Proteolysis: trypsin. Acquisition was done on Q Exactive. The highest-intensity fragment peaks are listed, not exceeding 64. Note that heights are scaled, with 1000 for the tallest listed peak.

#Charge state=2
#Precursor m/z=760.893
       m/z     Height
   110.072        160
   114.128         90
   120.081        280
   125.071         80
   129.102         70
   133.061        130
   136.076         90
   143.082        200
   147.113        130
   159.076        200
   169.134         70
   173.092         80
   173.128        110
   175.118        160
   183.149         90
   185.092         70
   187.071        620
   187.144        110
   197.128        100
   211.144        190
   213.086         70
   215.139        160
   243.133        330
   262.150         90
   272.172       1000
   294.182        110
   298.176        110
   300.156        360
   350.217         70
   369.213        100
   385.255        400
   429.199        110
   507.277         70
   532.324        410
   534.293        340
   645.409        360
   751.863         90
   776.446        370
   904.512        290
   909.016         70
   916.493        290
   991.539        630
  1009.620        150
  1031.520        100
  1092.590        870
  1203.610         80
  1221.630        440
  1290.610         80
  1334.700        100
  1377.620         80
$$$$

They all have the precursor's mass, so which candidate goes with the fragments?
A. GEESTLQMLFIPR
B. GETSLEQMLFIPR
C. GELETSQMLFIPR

The answer is C. Matched b and y fragment ions: 9 for A, 9 for B and 14 for C.

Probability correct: 0.99
Assignments: y1 175.118, y2 272.172, y3 385.255, y4 532.324, y5 645.409, y6 776.446, y7 904.512, y8 991.539, y9 1092.590, y10 1221.630, y11 1334.700, b2 187.071, b3 300.156, b4 429.199, y10-H2O 1203.610, a2 159.076, internal IP-CO 183.149, internal IP 211.144, internal EL-CO 215.139, internal EL 243.133, imm F 120.081